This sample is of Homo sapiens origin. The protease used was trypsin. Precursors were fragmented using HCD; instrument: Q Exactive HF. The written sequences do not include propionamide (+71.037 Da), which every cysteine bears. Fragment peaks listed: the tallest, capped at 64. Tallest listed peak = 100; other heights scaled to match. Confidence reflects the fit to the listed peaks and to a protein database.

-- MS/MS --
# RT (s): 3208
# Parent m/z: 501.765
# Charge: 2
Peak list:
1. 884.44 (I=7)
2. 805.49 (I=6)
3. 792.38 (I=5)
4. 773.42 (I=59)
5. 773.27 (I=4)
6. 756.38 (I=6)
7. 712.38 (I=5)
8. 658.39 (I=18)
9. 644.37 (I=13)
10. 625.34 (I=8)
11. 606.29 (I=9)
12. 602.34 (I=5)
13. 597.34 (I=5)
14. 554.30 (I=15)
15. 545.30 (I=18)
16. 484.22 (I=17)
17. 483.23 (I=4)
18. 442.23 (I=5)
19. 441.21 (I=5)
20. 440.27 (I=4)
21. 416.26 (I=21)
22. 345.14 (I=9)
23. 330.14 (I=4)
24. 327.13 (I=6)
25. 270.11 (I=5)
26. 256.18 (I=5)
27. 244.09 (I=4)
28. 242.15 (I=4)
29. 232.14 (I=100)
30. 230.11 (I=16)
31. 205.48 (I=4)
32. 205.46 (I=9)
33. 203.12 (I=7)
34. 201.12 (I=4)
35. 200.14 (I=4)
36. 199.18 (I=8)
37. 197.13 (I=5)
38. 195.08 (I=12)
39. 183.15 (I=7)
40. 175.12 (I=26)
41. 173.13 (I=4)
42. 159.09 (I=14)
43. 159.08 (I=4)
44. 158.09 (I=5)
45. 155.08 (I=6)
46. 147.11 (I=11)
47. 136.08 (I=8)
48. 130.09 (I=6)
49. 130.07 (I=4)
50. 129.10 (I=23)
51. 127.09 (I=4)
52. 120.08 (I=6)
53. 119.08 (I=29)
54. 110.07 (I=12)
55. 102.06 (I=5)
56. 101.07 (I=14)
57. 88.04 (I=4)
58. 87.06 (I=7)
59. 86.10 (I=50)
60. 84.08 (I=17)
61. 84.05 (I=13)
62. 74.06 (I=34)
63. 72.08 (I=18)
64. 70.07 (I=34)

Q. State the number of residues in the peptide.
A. Number of residues: 9.

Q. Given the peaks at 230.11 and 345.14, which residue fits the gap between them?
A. Delta = 115.03; match: aspartate (D) (residue mass 115.03).

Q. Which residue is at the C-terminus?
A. R = arginine.

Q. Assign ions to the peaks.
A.
| m/z | ion |
|---|---|
| 175.12 | y1 +R |
| 416.26 | y4 +GAL |
| 545.30 | y5 +E |
| 658.39 | y6 +L |
| 773.42 | y7 +D |
| 230.11 | b2 +TQ |
| 345.14 | b3 +D |
| 158.09 | y1-NH3 |
| 756.38 | y7-NH3 |
| 884.44 | y8-NH3 |
| 442.23 | y8-H2O++ |
| 327.13 | b3-H2O |
| 74.06 | a1 |
| 242.15 | int GAL |
| 84.05 | immonium E-H2O |
| 86.10 | immonium L/I |
| 88.04 | immonium D |
| 101.07 | immonium Q |
| 102.06 | immonium E |

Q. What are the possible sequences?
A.
* TQDLEGALR (firm)

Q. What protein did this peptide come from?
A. Leucine zipper putative tumor suppressor 1 (LZTS1, Q9Y250), residues 433 to 441.

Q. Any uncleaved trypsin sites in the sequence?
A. Count: 0.

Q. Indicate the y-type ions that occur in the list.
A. y1, y4, y5, y6 and y7.